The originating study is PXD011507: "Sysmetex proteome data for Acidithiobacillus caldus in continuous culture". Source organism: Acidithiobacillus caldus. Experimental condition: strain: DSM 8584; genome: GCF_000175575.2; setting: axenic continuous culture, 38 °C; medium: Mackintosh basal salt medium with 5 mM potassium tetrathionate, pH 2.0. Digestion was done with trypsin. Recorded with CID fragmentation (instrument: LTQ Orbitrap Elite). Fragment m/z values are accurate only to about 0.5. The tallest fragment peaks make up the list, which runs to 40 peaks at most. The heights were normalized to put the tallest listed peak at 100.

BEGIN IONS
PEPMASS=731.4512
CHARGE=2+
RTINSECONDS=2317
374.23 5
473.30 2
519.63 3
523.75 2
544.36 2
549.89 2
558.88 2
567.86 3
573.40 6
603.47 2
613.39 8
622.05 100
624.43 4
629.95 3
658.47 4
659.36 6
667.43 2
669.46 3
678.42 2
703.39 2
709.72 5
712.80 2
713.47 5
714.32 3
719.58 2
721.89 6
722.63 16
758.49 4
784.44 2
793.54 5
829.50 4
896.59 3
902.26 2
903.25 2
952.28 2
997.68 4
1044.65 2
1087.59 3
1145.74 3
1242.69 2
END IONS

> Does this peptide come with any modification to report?
Negative.

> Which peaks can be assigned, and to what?
669.46 [y7], 896.59 [y9], 997.68 [y10], 567.86 [y11 2+], 624.43 [y12 2+], 793.54 [b7], 1145.74 [b11], 573.40 [b11 2+], 629.95 [b12 2+], 658.47 [b13 2+], 722.63 [prec-H2O 2+]

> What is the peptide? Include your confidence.
  ITLHTARPGVVIGK: 99%